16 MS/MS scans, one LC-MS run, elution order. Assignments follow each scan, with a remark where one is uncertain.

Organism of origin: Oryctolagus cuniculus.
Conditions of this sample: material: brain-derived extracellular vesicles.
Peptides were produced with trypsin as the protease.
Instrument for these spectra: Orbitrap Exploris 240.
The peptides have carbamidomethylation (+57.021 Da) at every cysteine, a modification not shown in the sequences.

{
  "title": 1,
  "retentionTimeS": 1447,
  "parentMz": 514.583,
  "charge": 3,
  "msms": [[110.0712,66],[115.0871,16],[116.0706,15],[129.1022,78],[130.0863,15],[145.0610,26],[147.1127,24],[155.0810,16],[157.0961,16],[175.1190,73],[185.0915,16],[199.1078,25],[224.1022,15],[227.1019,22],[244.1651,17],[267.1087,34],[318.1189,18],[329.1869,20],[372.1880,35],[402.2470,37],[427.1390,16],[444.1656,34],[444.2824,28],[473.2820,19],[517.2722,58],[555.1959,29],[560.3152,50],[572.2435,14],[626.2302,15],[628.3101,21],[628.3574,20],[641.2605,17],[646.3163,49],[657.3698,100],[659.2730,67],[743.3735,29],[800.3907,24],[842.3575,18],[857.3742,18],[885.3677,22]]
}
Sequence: SGGGREDPEPSGLQR
Confidence in the match: 90%
Matched peaks:
* 145.0610 = b2
* 175.1190 = y1
* 329.1869 = y6^2
* 473.2820 = y4
* 560.3152 = y5
* 641.2605 = b7-H2O
* 657.3698 = y6
* 659.2730 = b7
* 857.3742 = a9
* 885.3677 = b9

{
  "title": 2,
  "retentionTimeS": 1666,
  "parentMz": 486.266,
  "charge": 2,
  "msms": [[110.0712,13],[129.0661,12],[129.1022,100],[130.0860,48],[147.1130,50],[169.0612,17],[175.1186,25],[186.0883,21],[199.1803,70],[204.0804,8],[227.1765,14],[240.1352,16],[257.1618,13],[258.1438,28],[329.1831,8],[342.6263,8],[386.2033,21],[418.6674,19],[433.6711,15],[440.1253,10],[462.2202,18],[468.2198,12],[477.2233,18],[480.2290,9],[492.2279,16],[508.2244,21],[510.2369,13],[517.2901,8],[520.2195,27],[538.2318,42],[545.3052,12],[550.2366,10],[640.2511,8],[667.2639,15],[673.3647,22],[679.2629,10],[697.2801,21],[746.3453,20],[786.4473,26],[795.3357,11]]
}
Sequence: NAIQEIQR
Confidence in the match: 40%
Also possible: GQLQEQLR (prob. 40%)
Matched peaks, assuming the first:
* 169.0612 = b2-NH3
* 175.1186 = y1
* 186.0883 = b2
* 545.3052 = y4
* 673.3647 = y5
* 786.4473 = y6

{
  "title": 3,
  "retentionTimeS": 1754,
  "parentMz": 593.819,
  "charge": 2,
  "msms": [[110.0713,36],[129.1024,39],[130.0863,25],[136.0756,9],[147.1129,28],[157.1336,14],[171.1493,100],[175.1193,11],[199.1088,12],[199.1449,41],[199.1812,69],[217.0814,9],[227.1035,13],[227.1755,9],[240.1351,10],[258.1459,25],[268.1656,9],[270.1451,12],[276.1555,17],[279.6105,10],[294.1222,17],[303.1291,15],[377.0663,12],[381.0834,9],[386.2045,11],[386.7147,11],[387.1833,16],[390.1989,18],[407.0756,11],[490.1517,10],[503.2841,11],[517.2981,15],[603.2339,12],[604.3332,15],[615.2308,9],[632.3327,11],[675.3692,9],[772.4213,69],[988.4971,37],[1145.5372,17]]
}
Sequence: VVSEPATLNEK
Confidence in the match: 99%
Matched peaks:
* 129.1024 = y1-H2O
* 130.0863 = y1-NH3
* 147.1129 = y1
* 171.1493 = a2
* 199.1088 = int(EP-CO)
* 199.1449 = b2
* 217.0814 = int(SE)
* 227.1035 = int(EP)
* 258.1459 = y2-H2O
* 268.1656 = b3-H2O
* 270.1451 = int(PAT)
* 276.1555 = y2
* 386.7147 = y7^2
* 390.1989 = y3
* 503.2841 = y4
* 604.3332 = y5
* 675.3692 = y6
* 772.4213 = y7
* 988.4971 = y9

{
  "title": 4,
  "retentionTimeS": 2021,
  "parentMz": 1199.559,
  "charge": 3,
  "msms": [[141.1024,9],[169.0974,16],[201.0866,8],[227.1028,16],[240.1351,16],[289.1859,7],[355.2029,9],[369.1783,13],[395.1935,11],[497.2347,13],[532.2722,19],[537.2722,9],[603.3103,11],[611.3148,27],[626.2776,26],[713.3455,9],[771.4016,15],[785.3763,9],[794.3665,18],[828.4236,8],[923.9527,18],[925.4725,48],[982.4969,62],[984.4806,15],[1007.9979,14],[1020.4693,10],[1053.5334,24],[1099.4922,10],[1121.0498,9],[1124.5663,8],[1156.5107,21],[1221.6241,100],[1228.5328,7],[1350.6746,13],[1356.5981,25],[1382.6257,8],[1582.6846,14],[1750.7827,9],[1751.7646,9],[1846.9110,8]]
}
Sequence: AEPEKTEGAADEQPEPAPAAEQEPAAGPGPAAGGEAAK
Confidence in the match: 99%
Matched peaks:
* 141.1024 = int(PA-CO)
* 169.0974 = int(PA)
* 201.0866 = b2
* 227.1028 = int(EP)
* 240.1351 = int(APA)
* 289.1859 = y3
* 369.1783 = int(PAAE)
* 395.1935 = int(PEPA)
* 497.2347 = int(PAAEQ)
* 532.2722 = y6
* 537.2722 = b5-H2O
* 603.3103 = y7
* 611.3148 = y15^2
* 626.2776 = int(PAAEQE)
* 771.4016 = y9
* 785.3763 = b7
* 828.4236 = y10
* 923.9527 = y21^2
* 925.4725 = y11
* 982.4969 = y12
* 1007.9979 = y23^2
* 1053.5334 = y13
* 1099.4922 = b11
* 1121.0498 = y25^2
* 1124.5663 = y14
* 1221.6241 = y15
* 1228.5328 = b12
* 1350.6746 = y16
* 1356.5981 = b13
* 1582.6846 = b15
* 1750.7827 = b17
* 1846.9110 = y21

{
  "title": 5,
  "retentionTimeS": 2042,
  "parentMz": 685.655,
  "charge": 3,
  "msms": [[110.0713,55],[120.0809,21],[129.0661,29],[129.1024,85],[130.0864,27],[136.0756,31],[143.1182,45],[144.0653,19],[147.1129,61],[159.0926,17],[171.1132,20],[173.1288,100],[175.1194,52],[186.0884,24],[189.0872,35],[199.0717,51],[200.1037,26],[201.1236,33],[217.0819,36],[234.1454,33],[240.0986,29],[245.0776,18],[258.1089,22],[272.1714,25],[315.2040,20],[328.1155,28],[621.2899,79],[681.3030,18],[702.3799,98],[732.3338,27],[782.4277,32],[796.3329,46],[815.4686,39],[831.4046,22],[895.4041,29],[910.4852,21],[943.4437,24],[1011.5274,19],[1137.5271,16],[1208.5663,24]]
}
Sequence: SLGQMTTQADTDVETSKDK
Confidence in the match: 60%
Matched peaks:
* 129.1024 = y1-H2O
* 130.0864 = y1-NH3
* 147.1129 = y1
* 173.1288 = a2
* 201.1236 = b2
* 1137.5271 = y10
* 1208.5663 = y11

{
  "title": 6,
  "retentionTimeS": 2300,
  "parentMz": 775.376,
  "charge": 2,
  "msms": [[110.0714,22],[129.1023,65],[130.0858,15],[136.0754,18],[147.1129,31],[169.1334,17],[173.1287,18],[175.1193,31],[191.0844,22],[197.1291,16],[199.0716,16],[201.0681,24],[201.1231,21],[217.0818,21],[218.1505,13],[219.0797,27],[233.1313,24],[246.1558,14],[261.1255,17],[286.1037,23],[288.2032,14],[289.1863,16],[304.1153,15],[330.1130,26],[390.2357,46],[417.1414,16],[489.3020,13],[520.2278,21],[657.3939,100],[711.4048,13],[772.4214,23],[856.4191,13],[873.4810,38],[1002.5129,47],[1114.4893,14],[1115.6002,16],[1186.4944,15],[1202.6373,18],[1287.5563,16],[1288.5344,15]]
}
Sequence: MSESLETDPAVTAAK
Confidence in the match: 99%
Matched peaks:
* 129.1023 = y1-H2O
* 130.0858 = y1-NH3
* 147.1129 = y1
* 191.0844 = a2
* 199.0716 = int(SE-H2O)
* 201.0681 = b2-H2O
* 201.1231 = y2-NH3
* 217.0818 = int(SE)
* 218.1505 = y2
* 219.0797 = b2
* 286.1037 = int(SES-H2O)
* 289.1863 = y3
* 304.1153 = int(SES)
* 330.1130 = b3-H2O
* 390.2357 = y4
* 417.1414 = b4-H2O
* 489.3020 = y5
* 657.3939 = y7
* 772.4214 = y8
* 873.4810 = y9
* 1002.5129 = y10
* 1115.6002 = y11
* 1202.6373 = y12

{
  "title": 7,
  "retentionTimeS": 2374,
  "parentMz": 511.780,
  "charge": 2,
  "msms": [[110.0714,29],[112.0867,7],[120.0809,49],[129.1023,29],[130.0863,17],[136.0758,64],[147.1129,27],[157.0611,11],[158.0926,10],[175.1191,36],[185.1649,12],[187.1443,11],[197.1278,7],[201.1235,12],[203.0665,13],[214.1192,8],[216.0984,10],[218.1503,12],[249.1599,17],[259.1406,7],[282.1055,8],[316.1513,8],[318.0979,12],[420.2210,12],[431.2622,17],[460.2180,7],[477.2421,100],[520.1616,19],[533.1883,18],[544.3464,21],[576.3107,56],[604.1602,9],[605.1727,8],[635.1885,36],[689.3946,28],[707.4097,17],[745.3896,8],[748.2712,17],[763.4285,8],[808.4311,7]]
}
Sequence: SDLYIGGVAK
Confidence in the match: 99%
Matched peaks:
* 129.1023 = y1-H2O
* 130.0863 = y1-NH3
* 136.0758 = Imm-Y
* 147.1129 = y1
* 201.1235 = y2-NH3
* 203.0665 = b2
* 214.1192 = int(GGV)
* 218.1503 = y2
* 316.1513 = b3
* 431.2622 = y5
* 544.3464 = y6
* 707.4097 = y7

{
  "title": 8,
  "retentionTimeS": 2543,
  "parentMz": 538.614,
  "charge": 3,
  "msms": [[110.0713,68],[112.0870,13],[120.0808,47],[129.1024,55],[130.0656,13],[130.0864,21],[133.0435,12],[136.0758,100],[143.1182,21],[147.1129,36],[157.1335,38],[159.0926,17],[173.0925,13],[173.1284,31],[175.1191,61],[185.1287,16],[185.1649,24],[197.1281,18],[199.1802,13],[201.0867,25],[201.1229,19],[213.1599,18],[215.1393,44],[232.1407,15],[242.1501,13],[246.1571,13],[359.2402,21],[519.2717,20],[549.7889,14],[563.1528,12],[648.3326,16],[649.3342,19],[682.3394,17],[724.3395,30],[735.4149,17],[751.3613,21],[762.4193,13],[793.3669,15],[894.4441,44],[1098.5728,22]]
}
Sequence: LSDVTPEHYLVQGR
Confidence in the match: 90%
Matched peaks:
* 110.0713 = Imm-H
* 112.0870 = Imm-R-NH3
* 136.0758 = Imm-Y
* 173.1284 = a2
* 175.1191 = y1
* 201.1229 = b2
* 232.1407 = y2
* 549.7889 = y9^2
* 735.4149 = y6
* 1098.5728 = y9

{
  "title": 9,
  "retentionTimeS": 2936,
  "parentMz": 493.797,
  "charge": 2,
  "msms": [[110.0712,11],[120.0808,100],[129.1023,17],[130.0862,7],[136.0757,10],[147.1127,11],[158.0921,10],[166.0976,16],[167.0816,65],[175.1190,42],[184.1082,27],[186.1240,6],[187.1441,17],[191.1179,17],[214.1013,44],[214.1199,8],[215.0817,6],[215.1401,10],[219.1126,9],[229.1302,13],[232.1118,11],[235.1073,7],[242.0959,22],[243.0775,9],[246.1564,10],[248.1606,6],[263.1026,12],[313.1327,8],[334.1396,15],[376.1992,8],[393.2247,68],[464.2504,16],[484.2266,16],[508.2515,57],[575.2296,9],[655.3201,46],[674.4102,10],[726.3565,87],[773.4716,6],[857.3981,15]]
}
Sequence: VNVAEILTK
Confidence in the match: 90%
Matched peaks:
* 129.1023 = y1-H2O
* 130.0862 = y1-NH3
* 147.1127 = y1
* 186.1240 = a2
* 214.1199 = b2
* 248.1606 = y2
* 674.4102 = y6
* 773.4716 = y7
Looks chimeric with: QMAFDFAR (2+), giving y1 175.1190, y2 246.1564, y3 393.2247, y4 508.2515, y5 655.3201, y6 726.3565, y7 857.3981

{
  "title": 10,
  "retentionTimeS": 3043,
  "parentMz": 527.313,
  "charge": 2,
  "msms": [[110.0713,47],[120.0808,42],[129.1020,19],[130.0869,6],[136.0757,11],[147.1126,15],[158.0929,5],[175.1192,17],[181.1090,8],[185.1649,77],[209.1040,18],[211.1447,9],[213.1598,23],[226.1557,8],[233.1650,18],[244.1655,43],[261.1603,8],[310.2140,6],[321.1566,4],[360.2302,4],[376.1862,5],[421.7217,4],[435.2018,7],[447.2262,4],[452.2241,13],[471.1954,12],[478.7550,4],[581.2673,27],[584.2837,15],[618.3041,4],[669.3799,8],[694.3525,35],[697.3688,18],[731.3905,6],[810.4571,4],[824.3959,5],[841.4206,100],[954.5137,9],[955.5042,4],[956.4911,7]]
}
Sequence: HAFDLLLPK
Confidence in the match: 90%
Matched peaks:
* 110.0713 = Imm-H
* 120.0808 = Imm-F
* 129.1020 = y1-H2O
* 130.0869 = y1-NH3
* 147.1126 = y1
* 181.1090 = a2
* 209.1040 = b2
* 226.1557 = y2-H2O
* 244.1655 = y2
* 376.1862 = int(FDL)
* 447.2262 = int(AFDL)
* 471.1954 = b4
* 584.2837 = b5
* 697.3688 = b6
* 810.4571 = b7
Looks chimeric with: VIFLENYR (2+), giving y1 175.1192, b2 213.1598, b3 360.2302, y3 452.2241, y4 581.2673, y5 694.3525, y6 841.4206

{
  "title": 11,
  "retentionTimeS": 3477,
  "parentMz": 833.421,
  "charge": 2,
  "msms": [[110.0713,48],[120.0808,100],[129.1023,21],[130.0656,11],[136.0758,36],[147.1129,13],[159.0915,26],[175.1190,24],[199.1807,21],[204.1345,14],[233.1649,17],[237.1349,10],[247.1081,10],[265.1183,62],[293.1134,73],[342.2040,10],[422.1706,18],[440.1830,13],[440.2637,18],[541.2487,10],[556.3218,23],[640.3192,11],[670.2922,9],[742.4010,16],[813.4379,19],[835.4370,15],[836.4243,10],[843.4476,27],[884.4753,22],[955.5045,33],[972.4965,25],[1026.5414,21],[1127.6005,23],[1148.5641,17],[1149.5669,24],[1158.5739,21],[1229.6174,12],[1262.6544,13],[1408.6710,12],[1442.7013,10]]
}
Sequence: YELLSDDSLAISSPR
Confidence in the match: 60%
Matched peaks:
* 136.0758 = Imm-Y
* 175.1190 = y1
* 265.1183 = a2
* 293.1134 = b2
* 813.4379 = y8-NH3

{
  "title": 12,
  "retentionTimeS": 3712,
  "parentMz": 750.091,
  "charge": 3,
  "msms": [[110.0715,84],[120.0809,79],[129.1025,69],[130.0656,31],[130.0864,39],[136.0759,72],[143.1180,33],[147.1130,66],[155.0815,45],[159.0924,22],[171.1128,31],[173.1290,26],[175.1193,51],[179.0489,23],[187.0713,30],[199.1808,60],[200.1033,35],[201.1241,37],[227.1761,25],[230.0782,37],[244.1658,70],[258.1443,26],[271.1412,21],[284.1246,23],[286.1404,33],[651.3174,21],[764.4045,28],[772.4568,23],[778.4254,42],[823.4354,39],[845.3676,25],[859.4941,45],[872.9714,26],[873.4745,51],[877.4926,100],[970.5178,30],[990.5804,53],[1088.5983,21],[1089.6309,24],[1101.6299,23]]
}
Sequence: IISQHQAVIVATQSAQALLEK
Confidence in the match: 90%
Matched peaks:
* 110.0715 = Imm-H
* 129.1025 = y1-H2O
* 130.0656 = y2-NH3^2
* 130.0864 = y1-NH3
* 143.1180 = int(AV-CO)
* 147.1130 = y1
* 171.1128 = int(AV)
* 173.1290 = int(IS-CO)
* 199.1808 = a2
* 200.1033 = int(QA)
* 201.1241 = int(IS)
* 227.1761 = b2
* 258.1443 = y2-H2O
* 271.1412 = int(AQA)
* 772.4568 = y7
* 778.4254 = b7
* 859.4941 = y8
* 877.4926 = b8
* 970.5178 = y9-NH3
* 990.5804 = b9
* 1088.5983 = y10
* 1089.6309 = b10

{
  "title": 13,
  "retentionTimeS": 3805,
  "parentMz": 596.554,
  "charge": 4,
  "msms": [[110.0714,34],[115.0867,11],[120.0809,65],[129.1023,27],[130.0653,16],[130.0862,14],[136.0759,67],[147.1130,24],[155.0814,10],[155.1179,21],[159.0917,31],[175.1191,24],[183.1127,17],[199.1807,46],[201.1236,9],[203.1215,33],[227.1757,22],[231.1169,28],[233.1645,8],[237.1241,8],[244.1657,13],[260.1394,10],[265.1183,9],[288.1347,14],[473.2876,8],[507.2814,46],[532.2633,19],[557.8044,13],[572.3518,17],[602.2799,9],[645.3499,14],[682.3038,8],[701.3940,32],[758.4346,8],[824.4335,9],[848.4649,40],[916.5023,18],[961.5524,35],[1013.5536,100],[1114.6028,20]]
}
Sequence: VGADNHMLHLDCVTLQTFLAK
Confidence in the match: 60%
Matched peaks:
* 110.0714 = Imm-H
* 120.0809 = Imm-F
* 129.1023 = a2
* 130.0862 = y1-NH3
* 147.1130 = y1
* 201.1236 = y2-NH3
* 602.2799 = b11^2
* 682.3038 = b12^2

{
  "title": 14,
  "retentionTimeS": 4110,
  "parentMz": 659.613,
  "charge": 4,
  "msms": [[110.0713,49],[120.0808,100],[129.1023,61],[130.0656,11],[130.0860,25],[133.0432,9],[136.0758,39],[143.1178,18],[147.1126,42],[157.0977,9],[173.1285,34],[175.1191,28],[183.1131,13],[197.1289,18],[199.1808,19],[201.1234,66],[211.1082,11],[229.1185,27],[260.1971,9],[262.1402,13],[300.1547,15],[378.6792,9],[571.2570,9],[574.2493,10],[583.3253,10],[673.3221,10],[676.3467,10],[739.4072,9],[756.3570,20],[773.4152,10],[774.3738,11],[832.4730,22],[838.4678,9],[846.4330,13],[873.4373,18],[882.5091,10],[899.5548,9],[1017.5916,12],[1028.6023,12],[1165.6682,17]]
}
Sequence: SKDDQVTVVGAGVTLHEALAAAELLK
Confidence in the match: 90%
Matched peaks:
* 110.0713 = Imm-H
* 129.1023 = y1-H2O
* 130.0860 = y1-NH3
* 147.1126 = y1
* 260.1971 = y2
* 378.6792 = b7-H2O^2
* 574.2493 = b5
* 583.3253 = y11^2
* 673.3221 = b6
* 756.3570 = b7-H2O
* 774.3738 = b7
* 832.4730 = y17^2
* 873.4373 = b8
* 899.5548 = y9
* 1028.6023 = y10
* 1165.6682 = y11

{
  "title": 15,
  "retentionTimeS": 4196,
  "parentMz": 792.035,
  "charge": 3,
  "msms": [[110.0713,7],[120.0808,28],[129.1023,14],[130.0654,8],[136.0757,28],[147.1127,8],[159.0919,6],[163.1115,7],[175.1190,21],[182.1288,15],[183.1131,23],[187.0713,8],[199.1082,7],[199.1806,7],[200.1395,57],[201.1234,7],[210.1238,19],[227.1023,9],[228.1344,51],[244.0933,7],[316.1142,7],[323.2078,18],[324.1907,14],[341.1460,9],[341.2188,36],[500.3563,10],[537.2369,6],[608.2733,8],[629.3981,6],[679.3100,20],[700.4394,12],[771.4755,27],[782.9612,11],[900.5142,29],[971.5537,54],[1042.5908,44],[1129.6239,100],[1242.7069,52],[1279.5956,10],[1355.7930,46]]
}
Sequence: ADEFYDQLLPENFIAACTEK
Confidence in the match: 90%
Matched peaks:
* 120.0808 = Imm-F
* 129.1023 = y1-H2O
* 136.0757 = Imm-Y
* 147.1127 = y1
* 187.0713 = b2
* 316.1142 = b3
* 537.2369 = y4
* 608.2733 = y5
* 679.3100 = y6
* 1279.5956 = y11
Looks chimeric with: QVLLSAAEAAEVILR (2+), giving y1 175.1190, b2 228.1344, b3 341.2188, y4 500.3563, y5 629.3981, y6 700.4394, y7 771.4755, y8 900.5142, y9 971.5537, y10 1042.5908, y11 1129.6239, y12 1242.7069, y13 1355.7930

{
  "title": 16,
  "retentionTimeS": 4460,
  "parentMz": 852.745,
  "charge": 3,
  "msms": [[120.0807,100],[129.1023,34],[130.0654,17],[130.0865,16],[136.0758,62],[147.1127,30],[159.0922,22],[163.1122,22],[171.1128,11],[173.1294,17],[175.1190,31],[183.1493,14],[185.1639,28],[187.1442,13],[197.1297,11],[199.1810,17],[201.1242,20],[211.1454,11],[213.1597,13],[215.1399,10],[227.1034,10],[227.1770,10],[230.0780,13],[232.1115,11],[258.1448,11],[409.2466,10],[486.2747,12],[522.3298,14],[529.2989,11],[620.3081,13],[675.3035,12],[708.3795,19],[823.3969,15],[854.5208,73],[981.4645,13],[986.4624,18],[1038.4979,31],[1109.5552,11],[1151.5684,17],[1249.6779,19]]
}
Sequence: ILQSSPEIGYDAMLGDFVNMVEK
Confidence in the match: 90%
Matched peaks:
* 120.0807 = Imm-F
* 129.1023 = y1-H2O
* 130.0865 = y1-NH3
* 136.0758 = Imm-Y
* 147.1127 = y1
* 199.1810 = a2
* 227.1770 = b2
* 258.1448 = y2-H2O
* 529.2989 = b5
* 620.3081 = y5
* 675.3035 = int(PEIGYD)
* 981.4645 = y8
* 1038.4979 = y9
* 1151.5684 = y10